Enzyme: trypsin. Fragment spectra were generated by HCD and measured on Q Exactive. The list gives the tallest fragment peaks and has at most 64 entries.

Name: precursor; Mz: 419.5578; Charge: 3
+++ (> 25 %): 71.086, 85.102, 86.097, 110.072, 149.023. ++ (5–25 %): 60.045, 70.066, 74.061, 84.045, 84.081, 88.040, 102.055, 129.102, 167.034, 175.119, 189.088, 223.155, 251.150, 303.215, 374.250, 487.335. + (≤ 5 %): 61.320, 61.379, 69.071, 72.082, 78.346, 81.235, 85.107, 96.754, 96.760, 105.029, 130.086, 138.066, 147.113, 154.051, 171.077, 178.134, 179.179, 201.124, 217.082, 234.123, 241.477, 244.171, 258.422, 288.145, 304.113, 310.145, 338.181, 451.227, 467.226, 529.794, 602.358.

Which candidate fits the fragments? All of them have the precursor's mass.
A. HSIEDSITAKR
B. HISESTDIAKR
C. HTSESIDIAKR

B

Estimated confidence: confident, 99%
Matched peaks:
* 60.045 = imm S
* 74.061 = imm T
* 84.045 = imm E-H2O
* 84.081 = imm K-NH3
* 86.097 = imm L/I
* 88.040 = imm D
* 102.055 = imm E
* 110.072 = imm H
* 175.119 = y1
* 223.155 = a2
* 244.171 = y4^2
* 251.150 = b2
* 303.215 = y2
* 304.113 = SES internal
* 338.181 = b3
* 374.250 = y3
* 467.226 = b4
* 487.335 = y4
* 602.358 = y5